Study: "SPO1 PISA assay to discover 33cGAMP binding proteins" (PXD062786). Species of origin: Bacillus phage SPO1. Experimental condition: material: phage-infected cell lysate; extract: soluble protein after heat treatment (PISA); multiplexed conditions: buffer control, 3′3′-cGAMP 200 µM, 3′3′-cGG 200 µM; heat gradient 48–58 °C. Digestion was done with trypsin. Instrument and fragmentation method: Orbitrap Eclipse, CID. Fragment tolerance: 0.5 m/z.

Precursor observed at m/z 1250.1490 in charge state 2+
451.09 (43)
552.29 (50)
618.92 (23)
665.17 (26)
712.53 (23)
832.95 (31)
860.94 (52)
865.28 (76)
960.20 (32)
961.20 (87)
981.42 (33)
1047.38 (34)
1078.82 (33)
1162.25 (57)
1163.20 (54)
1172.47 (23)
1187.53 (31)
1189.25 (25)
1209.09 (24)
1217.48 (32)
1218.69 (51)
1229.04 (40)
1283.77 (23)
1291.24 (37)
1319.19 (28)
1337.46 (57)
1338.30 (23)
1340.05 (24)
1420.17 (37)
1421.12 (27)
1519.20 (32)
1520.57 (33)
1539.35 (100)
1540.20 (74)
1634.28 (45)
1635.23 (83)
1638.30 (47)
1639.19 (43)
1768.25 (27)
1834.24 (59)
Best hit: [+304.2071]-AENLEVSDEEVDAELTK[+304.2071], probability 0.99
Modifications: a TMTpro tag on the N-terminus and a TMTpro tag on K17 | Chemical formula: C94[13C]14H177N21[15N]4O41 | Precursor mass error: -2.0 ppm | Explained intensity: 38% | Bonds covered: 9 of 16 | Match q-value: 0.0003 | Precursor neutral mass: 2498.283 Da | Order taken from the database: A1-N3, L4-V6, E10-D12, A13-E14
Fragment assignments:
451.09 (43) = y1
552.29 (50) = y2
618.92 (23) = b3
665.17 (26) = y3
712.53 (23) = none
832.95 (31) = none
860.94 (52) = none
865.28 (76) = y5
960.20 (32) = b6
961.20 (87) = none
981.42 (33) = none
1047.38 (34) = b7
1078.82 (33) = none
1162.25 (57) = b8
1163.20 (54) = none
1172.47 (23) = none
1187.53 (31) = none
1189.25 (25) = none
1209.09 (24) = none
1217.48 (32) = none
1218.69 (51) = none
1229.04 (40) = none
1283.77 (23) = none
1291.24 (37) = b9
1319.19 (28) = none
1337.46 (57) = y9
1338.30 (23) = y9 13C
1340.05 (24) = none
1420.17 (37) = none
1421.12 (27) = none
1519.20 (32) = none
1520.57 (33) = none
1539.35 (100) = y11
1540.20 (74) = y11 13C
1634.28 (45) = none
1635.23 (83) = none
1638.30 (47) = none
1639.19 (43) = none
1768.25 (27) = none
1834.24 (59) = none